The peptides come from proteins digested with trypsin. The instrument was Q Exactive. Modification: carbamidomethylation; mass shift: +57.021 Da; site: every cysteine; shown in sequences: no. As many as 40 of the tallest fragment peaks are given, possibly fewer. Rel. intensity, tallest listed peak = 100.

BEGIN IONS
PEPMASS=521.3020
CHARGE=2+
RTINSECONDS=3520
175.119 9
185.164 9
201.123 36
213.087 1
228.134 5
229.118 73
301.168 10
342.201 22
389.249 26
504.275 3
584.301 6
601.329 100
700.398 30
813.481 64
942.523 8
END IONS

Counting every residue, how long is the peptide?
The peptide has 9 residues.

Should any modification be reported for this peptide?
Yes, this peptide carries deamidation on Q2.

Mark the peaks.
y(1)+ +R 175.119
y(3)+ +LT 389.249
y(4)+ +D 504.275
y(5)+ +P 601.329
y(5)++ 301.168
y(6)+ +V 700.398
y(7)+ +I 813.481
y(8)+ +Q[+0.9840] 942.523
b(2)+ +VQ[+0.9840] 229.118
b(3)+ +I 342.201
y(5)-NH3+ 584.301
a(2)+ 201.123
int PD 213.087

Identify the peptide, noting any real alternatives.
* VQ[+0.9840]IVPDLTR - confident

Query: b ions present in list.
b2 and b3.

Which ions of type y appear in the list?
y1, y3, y4, y5, y6, y7 and y8.